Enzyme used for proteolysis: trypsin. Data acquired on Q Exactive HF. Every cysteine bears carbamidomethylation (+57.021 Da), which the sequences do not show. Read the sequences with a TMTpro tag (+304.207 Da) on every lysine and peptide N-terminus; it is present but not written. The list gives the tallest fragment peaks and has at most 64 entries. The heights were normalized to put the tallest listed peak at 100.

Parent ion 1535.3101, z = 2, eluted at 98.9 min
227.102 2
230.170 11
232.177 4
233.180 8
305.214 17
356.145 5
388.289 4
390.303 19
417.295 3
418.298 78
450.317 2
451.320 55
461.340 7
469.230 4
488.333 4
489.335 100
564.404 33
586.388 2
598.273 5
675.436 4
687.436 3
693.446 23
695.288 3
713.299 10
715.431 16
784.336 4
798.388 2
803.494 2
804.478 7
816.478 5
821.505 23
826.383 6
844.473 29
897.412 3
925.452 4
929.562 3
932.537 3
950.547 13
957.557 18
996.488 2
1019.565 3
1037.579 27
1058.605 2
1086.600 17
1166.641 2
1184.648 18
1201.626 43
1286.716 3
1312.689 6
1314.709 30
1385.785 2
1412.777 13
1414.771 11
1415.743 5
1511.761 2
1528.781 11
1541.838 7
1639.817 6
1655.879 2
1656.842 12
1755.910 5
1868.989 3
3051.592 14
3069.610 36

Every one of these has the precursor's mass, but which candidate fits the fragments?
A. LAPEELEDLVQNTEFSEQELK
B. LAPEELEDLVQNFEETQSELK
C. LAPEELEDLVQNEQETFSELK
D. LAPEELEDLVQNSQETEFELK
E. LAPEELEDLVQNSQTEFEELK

Result: A, LAPEELEDLVQNTEFSEQELK. A count of matched b and y ions gives 22 for A, 18 for B, 18 for C, 18 for D and 18 for E.

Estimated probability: 99%
Peak assignments: internal PE at 227.102 | tag ion at 305.214 | internal PEE at 356.145 | a1 at 390.303 | b1 at 418.298 | y1 at 451.320 | a2 at 461.340 | internal PEEL at 469.230 | b2 at 489.335 | y2 at 564.404 | b3 at 586.388 | internal PEELE at 598.273 | y3-H2O at 675.436 | a4 at 687.436 | y3 at 693.446 | internal PEELED at 713.299 | b4 at 715.431 | y4-H2O at 803.494 | y4-NH3 at 804.478 | a5 at 816.478 | y4 at 821.505 | b5 at 844.473 | a6 at 929.562 | y5-H2O at 932.537 | y5 at 950.547 | b6 at 957.557 | y6-H2O at 1019.565 | y6 at 1037.579 | a7 at 1058.605 | b7 at 1086.600 | y7-H2O at 1166.641 | y7 at 1184.648 | b8 at 1201.626 | a9 at 1286.716 | b9 at 1314.709 | y10-NH3 at 1511.761 | y10 at 1528.781 | b11 at 1541.838 | y11-NH3 at 1639.817 | b12 at 1655.879 | y11 at 1656.842 | y12 at 1755.910 | y13 at 1868.989 | parent at 3069.610